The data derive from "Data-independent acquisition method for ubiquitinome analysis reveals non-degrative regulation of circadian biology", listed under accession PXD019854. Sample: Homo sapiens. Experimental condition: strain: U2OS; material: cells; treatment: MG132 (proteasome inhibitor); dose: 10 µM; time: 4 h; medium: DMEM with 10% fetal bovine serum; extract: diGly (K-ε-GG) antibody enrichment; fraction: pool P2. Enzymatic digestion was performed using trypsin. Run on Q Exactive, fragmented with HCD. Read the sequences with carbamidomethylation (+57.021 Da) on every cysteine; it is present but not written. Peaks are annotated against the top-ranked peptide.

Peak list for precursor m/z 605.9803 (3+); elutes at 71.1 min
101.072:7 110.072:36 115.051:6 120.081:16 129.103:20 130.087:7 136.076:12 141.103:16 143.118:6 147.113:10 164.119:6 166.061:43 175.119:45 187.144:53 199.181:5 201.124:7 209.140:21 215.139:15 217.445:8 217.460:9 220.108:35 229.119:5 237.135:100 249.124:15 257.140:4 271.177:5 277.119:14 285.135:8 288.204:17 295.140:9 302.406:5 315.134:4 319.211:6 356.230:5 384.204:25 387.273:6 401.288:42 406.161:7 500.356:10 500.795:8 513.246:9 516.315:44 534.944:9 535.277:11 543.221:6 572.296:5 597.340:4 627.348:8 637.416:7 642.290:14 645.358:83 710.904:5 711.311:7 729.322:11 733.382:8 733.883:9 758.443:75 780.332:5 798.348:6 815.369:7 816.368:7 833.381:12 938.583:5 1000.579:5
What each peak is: 175.119 is y1 +R; 288.204 is y2 +L; 401.288 is y3 +L; 516.315 is y4 +D; 645.358 is y5 +E; 758.443 is y6 +L; 1000.579 is y7 +K[+114.0429]; 500.795 is y7++; 237.135 is b2 +VH; 384.204 is b3 +F; 513.246 is b4 +E; 642.290 is b5 +E; 729.322 is b6 +S; 271.177 is y2-NH3; 627.348 is y5-H2O; 711.311 is b6-H2O; 798.348 is b7-H2O; 209.140 is a2; 201.124 is int(DL-CO); 229.119 is int(DL); 249.124 is int(FE-CO); 257.140 is int(HF-CO); 277.119 is int(FE); 285.135 is int(HF); 356.230 is int(K[+114.0429]L); 406.161 is int(FEE); 543.221 is int(HFEE); 110.072 is immonium H; 120.081 is immonium F
Candidate: VHFEESSK[+114.0429]LEDLLR
Certainty: very high, 99%
Mods: a diglycine remnant of ubiquitin on K8
Molecular formula: C79H126N22O27
Theoretical neutral mass: 1814.9163 Da
Precursor mass error: +1.5 ppm
Bond coverage: 12 of 13
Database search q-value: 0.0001
Protein: X-ray repair cross-complementing protein 6 (XRCC6, P12956)
Organism: Homo sapiens
Observed mass: 1814.919 Da